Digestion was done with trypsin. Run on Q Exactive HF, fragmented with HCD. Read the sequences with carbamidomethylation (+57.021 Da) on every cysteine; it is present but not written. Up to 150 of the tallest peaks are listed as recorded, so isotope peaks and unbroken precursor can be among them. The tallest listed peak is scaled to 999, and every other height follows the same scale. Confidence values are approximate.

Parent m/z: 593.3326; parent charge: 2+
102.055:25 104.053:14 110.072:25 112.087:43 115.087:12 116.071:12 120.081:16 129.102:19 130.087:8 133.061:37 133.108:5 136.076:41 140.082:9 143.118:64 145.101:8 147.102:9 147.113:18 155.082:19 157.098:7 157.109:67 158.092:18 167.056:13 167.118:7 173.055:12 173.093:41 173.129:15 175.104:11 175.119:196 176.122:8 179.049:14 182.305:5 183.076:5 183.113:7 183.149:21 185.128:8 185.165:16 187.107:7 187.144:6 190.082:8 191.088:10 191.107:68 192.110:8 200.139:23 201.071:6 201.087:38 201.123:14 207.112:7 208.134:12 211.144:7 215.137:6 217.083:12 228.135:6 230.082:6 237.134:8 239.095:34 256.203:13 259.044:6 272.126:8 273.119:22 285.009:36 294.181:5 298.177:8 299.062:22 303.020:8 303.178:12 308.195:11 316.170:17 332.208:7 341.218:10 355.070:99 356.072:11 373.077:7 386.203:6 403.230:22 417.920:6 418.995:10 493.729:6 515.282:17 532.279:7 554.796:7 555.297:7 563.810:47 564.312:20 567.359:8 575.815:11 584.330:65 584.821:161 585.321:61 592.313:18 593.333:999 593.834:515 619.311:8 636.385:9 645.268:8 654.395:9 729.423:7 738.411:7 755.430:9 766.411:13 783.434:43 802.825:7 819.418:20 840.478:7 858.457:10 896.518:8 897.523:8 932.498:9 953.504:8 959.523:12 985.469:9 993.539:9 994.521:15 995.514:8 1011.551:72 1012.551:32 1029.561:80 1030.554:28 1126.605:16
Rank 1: RPISISEIDR
Confidence: 99%
Modifications: none
Formula: C50H88N16O17
Calculated mass: 1184.6513 Da
Error: -0.6 ppm
Matched intensity: 66%
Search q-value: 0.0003
Matched peaks: 175.12 -> y(1), 403.23 -> y(3), 532.28 -> y(4), 619.31 -> y(5), 819.42 -> y(7), 932.50 -> y(8), 1029.56 -> y(9), 515.28 -> y(9)(2+), 567.36 -> b(5), 654.40 -> b(6), 783.43 -> b(7), 896.52 -> b(8), 1011.55 -> b(9), 157.11 -> y(1)-H2O, 158.09 -> y(1)-NH3, 273.12 -> y(2)-NH3, 386.20 -> y(3)-NH3, 237.13 -> b(2)-NH3, 636.39 -> b(6)-H2O, 766.41 -> b(7)-NH3, 993.54 -> b(9)-H2O, 994.52 -> b(9)-NH3, 584.33 -> parent-H2O(2+), 584.82 -> parent-NH3(2+), 593.33 -> parent(2+), 298.18 -> int PIS, 102.06 -> imm. E, 112.09 -> imm. R-NH3, 176.12 -> y(1)+i, 585.32 -> parent-NH3(2+)+i, 593.83 -> parent(2+)+i, 897.52 -> b(8)+i, 1012.55 -> b(9)+i